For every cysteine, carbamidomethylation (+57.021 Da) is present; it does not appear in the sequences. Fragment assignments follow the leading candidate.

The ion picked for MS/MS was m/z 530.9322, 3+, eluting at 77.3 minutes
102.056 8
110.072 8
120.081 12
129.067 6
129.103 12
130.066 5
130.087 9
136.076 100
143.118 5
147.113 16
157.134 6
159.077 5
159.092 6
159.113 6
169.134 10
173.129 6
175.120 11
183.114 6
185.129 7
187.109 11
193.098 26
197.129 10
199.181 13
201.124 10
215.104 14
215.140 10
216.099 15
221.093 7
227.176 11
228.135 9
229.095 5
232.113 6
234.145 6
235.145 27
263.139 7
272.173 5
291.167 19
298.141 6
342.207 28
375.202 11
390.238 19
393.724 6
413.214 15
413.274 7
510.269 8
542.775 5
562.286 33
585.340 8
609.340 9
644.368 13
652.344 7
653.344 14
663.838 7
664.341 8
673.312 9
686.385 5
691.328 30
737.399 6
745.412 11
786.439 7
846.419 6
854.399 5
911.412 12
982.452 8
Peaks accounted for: [(102.056, "E immonium"), (129.067, "internal-AG"), (129.103, "y1-H2O"), (130.087, "y1-NH3"), (136.076, "Y immonium"), (147.113, "y1"), (169.134, "internal-PV-CO"), (187.109, "y4-NH3(2+)"), (193.098, "internal-GY-CO"), (197.129, "internal-PV"), (215.104, "internal-DV"), (221.093, "internal-GY"), (228.135, "b2"), (229.095, "internal-NN"), (234.145, "y2"), (291.167, "y3"), (390.238, "y4"), (413.214, "b4"), (510.269, "b5"), (562.286, "y6"), (609.340, "b6"), (673.312, "y7-H2O"), (691.328, "y7"), (737.399, "b8"), (854.399, "y8"), (911.412, "y9"), (982.452, "y10")]
Rank 1: LNNAPVAGYEGDVGSK
Estimated confidence: very strong
Formula: C68H107N19O25 | Mass error: +3.9 ppm | Intensity explained: 56% | Bonds covered: 12 of 15 | From protein: CMP-N-acetylneuraminate-beta-galactosamide-alpha-2,3-sialyltransferase 4 (ST3GAL4, Q11206) | Organism: Homo sapiens | Measured neutral mass: 1589.775 Da | Stretches of unproven order: L1-N2, N3-A4, G11-D12

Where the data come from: Derived from Homo sapiens. Experimental condition: material: colorectal tissue, microdissected cells (FFPE); clinical group: adenoma. Proteins were digested with trypsin. Fragmented by HCD.